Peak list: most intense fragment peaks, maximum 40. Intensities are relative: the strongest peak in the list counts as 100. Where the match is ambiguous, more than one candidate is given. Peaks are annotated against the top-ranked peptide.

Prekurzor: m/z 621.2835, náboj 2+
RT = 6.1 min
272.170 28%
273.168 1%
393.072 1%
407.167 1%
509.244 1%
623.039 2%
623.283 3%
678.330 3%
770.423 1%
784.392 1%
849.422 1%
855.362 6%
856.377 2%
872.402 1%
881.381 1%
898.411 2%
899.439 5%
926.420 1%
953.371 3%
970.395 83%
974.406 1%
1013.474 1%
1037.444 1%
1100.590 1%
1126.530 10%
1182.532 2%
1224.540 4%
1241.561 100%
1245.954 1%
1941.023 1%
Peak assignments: y2 272.170, int(PGHD) 407.167, y6 678.330, b7 855.362, b8-NH3 953.371, b8 970.395, y9 1126.530, parent 1241.561
Possible peptides:
* DERYPGHDPR, probability 75%
Precursor neutral mass: 1240.552 Da

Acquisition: Digestion was done with trypsin. The mass spectrometer used for acquisition was timsTOF Pro.